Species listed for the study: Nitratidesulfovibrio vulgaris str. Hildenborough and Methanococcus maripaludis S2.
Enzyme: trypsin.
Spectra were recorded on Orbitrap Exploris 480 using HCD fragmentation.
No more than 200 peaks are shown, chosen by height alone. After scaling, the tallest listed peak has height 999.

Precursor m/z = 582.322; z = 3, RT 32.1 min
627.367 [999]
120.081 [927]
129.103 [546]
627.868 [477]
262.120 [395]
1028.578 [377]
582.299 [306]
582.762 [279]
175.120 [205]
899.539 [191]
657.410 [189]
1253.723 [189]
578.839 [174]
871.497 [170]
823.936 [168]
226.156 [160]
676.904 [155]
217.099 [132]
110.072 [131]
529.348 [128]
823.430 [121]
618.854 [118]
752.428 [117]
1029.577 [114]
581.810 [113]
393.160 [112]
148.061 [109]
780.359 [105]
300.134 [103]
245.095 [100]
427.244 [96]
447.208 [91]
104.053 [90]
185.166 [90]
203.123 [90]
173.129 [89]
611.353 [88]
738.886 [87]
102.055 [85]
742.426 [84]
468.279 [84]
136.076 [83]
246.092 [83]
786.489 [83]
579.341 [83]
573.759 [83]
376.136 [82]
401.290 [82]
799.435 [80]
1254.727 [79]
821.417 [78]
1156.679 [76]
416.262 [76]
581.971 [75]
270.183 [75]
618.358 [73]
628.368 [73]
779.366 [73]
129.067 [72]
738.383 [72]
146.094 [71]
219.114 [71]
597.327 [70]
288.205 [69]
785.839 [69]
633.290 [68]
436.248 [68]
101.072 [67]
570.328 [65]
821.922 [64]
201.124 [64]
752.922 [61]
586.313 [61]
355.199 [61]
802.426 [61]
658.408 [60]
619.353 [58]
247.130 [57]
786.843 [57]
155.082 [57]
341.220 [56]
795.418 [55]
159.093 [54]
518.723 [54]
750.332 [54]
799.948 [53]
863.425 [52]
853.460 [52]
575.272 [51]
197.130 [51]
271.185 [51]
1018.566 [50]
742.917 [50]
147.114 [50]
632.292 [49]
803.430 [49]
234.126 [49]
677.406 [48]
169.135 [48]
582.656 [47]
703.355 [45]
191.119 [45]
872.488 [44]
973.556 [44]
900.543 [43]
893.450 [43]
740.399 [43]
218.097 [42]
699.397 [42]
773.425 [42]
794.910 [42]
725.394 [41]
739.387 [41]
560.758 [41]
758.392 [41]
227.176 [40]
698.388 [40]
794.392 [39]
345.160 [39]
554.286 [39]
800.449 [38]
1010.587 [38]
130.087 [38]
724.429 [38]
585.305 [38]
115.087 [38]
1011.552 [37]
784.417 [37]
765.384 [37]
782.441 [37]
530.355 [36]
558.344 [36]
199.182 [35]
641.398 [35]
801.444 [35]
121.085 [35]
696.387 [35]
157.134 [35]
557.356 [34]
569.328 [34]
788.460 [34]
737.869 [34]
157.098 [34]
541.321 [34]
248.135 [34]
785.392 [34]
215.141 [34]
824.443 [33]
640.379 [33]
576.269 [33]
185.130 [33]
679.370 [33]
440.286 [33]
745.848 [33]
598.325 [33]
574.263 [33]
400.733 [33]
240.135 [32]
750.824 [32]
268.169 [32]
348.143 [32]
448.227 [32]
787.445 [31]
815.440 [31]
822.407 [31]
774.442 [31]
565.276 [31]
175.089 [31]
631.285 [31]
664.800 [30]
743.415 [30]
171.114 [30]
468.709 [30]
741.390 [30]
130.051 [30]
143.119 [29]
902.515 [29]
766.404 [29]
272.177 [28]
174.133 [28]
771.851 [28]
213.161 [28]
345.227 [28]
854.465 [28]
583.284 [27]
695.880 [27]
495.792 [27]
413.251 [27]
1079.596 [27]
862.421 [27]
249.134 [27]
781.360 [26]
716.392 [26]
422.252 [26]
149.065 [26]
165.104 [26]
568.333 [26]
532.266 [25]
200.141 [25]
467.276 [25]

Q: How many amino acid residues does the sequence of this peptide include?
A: A total of 14 residues.

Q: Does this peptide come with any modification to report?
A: No, none to report.

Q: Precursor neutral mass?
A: 1743.944 Da, found by subtracting 1.00728 from the m/z and multiplying the difference by 3.

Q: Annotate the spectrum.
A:
y10^2+ 627.367
imm F 120.081
y10^2+ isotope 627.868
b2 262.120
y8 1028.578
y1 175.120
y7 899.539
y5 657.410
y10 1253.723
y9^2+ 578.839
internal-PK 226.156
y11^2+ 676.904
y4 529.348
y10-17^2+ 618.854
y8 isotope 1029.577
b3 393.160
b2-17 245.095
imm M 104.053
imm E 102.055
y12^2+ 742.426
internal-NM 246.092
y9^2+ isotope 579.341
b3-17 376.136
y3 401.290
y13^2+ 799.435
y10 isotope 1254.727
y9 1156.679
y10-18^2+ 618.358
y10^2+ 2nd isotope 628.368
internal-PKELE 597.327
y2 288.205
imm Q 101.072
y9-17^2+ 570.328
internal-PKE 355.199
y5 isotope 658.408
y10-17^2+ isotope 619.353
internal-VP 197.130
a2 234.126
y11^2+ isotope 677.406
internal-VP-28 169.135
y7 isotope 900.543
internal-NM-28 218.097
internal-II 227.176
internal-NMV 345.160
y8-17 1011.552
y4 isotope 530.355
internal-II-28 199.182
imm F isotope 121.085
y5-17 640.379
internal-PKELE isotope 598.325

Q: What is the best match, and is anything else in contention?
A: FNMVPKELEQQIIR - 0.99

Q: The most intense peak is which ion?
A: mz=627.367; ion=y10^2+; description=the last 10 residues (PKELEQQIIR), charge 2+

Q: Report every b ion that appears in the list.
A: b2 and b3.

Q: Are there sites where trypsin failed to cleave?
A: 1 missed, following K6.